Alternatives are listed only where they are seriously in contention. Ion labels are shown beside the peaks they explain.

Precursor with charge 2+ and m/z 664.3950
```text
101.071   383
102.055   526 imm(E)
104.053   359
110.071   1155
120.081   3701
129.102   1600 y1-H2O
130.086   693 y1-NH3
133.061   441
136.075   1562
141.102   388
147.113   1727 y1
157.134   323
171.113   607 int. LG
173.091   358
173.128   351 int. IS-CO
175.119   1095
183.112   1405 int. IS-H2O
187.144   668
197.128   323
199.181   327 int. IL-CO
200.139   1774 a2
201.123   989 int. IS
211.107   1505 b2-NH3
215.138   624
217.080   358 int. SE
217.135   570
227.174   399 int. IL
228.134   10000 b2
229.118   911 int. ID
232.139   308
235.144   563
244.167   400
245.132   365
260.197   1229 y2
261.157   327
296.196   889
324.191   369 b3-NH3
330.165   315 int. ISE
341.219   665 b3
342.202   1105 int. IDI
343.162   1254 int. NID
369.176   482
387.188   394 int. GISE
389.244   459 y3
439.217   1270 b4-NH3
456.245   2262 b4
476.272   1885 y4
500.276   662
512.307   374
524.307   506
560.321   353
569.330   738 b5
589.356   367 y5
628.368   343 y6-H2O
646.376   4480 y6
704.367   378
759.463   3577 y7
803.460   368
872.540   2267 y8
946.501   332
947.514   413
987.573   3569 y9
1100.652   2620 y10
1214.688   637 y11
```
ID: INIDILGISELK
How sure: 99%
Molecular formula: C60H106N14O19
Calculated mass: 1326.7759 Da
Error: -0.3 ppm
Intensity explained: 74%
Bonds covered: 11 of 11
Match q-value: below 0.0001
Observed mass: 1326.775 Da
Residues whose order the peaks leave open: none

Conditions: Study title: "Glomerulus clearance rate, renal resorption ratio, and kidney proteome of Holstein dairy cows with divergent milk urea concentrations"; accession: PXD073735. The sample analysed here came from Bos taurus. Cleavage enzyme: trypsin. Measurements were performed with Q Exactive HF as the instrument.